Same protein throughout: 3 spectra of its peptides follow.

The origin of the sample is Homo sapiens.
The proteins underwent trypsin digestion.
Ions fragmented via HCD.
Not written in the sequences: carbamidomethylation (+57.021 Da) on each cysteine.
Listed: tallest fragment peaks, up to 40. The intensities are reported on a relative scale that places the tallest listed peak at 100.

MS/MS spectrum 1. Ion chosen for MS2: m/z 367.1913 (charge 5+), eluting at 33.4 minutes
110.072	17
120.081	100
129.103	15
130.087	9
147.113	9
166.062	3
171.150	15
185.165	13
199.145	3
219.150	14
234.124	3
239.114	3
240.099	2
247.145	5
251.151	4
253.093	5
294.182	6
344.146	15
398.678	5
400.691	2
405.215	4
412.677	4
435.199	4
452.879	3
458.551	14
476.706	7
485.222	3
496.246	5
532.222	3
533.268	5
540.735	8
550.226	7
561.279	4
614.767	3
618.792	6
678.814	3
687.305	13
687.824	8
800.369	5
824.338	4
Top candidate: FVVIHDRYDHQQFK - 99%
Annotated peaks:
- y1, 147.113
- y2, 294.182
- y8++, 561.279
- y9++, 618.792
- y10+++, 458.551
- y11+++, 496.246
- b2, 247.145
- y1-H2O, 129.103
- y1-NH3, 130.087
- y3-NH3, 405.215
- y4-NH3, 533.268
- y10-NH3++, 678.814
- a2, 219.150
- internal-VV-CO, 171.150
- internal-VV, 199.145
- internal-IH, 251.151
- internal-HD, 253.093
- internal-DRY, 435.199
- internal-DRYD, 550.226
- Imm-H, 110.072
- Imm-F, 120.081

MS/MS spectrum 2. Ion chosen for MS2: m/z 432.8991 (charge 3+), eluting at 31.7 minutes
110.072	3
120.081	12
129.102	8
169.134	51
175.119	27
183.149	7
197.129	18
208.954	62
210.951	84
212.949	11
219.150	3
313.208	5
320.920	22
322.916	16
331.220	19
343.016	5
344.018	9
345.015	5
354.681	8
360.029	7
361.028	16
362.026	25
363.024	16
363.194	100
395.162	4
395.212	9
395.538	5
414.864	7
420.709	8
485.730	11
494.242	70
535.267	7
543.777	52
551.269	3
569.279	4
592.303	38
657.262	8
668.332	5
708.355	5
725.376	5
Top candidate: IPVFDAGHERR - 99%
Annotated peaks:
- y1, 175.119
- y2, 331.220
- y6, 725.376
- y6++, 363.194
- y7++, 420.709
- y8++, 494.242
- y9++, 543.777
- y10++, 592.303
- y2-H2O, 313.208
- y6-NH3, 708.355
- y6-NH3++, 354.681
- y8-NH3++, 485.730
- y9-NH3++, 535.267
- a2, 183.149
- internal-PV-CO, 169.134
- internal-PV, 197.129
- Imm-H, 110.072
- Imm-F, 120.081

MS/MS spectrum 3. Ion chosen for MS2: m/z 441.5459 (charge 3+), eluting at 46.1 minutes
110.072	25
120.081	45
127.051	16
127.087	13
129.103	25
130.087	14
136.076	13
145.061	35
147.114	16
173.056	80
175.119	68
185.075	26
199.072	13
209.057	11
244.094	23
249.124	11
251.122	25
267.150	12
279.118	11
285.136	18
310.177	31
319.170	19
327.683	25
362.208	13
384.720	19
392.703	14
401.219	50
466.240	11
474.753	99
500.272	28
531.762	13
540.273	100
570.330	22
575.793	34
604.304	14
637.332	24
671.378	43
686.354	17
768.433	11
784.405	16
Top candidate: DGAMFFHWRR - 99%
Annotated peaks:
- y1, 175.119
- y4++, 327.683
- y5++, 401.219
- y6++, 474.753
- y7++, 540.273
- y8++, 575.793
- y9++, 604.304
- b2, 173.056
- b3, 244.094
- y3-NH3, 500.272
- y4-NH3, 637.332
- y4-NH3++, 319.170
- y5-NH3, 784.405
- y5-NH3++, 392.703
- y6-NH3++, 466.240
- y7-NH3++, 531.762
- a2, 145.061
- internal-MF-CO, 251.122
- internal-MF, 279.118
- internal-FH, 285.136
- Imm-H, 110.072
- Imm-F, 120.081

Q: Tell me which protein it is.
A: DNA methyltransferase 1-associated protein 1 (DMAP1, Q9NPF5).

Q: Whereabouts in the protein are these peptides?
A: DGAMFFHWRR (107-116), FVVIHDRYDHQQFK (171-184), IPVFDAGHERR (215-225).

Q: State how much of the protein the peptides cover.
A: 35 out of 467 residues (7%).